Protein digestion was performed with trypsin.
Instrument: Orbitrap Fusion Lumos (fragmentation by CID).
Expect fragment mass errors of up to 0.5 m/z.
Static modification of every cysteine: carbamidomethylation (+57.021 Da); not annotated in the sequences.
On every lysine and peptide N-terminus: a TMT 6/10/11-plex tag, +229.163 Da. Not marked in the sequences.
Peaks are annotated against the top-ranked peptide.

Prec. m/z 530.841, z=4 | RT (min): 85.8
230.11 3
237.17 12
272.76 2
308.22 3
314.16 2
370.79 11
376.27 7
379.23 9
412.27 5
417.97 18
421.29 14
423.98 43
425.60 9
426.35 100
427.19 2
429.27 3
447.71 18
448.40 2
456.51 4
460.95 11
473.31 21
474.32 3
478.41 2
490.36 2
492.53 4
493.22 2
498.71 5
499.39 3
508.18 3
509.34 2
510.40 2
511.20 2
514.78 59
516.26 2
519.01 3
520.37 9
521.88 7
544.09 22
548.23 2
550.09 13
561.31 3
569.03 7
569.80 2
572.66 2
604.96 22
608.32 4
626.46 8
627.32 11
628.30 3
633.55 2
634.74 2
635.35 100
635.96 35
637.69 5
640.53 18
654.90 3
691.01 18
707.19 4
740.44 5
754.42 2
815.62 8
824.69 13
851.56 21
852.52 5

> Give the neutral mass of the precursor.
2119.335 Da [(m/z − 1.00728) × 4].

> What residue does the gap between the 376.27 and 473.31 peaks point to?
gap=97.04; residue=proline (P); residue mass=97.05

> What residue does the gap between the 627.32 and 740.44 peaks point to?
The residue mass of leucine or isoleucine (L/I) is 113.08, which matches the gap of 113.12.

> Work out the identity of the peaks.
y1 +K (376.27); y2 +P (473.31); y2 2+ (237.17); y3 +A (544.09); y6 +PPL (851.56); y6 2+ (426.35); y7 2+ +K (604.96); y8 2+ +A (640.53); y9 2+ +T (691.01); y9 3+ (460.95); b3 +TAP (499.39); b5 +GA (627.32); b6 +L (740.44); b6 2+ (370.79); b7 2+ +T (421.29); b9 2+ +AK (635.35); b13 2+ (824.69); b8-H2O 2+ (447.71); b13-H2O 2+ (815.62); y2 iso1 (474.32); b5 iso1 (628.30); y6 iso1 (852.52)

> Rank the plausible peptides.
  TAPGALTAKPPLAPK - 0.99

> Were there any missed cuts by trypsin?
Missed sites: 0.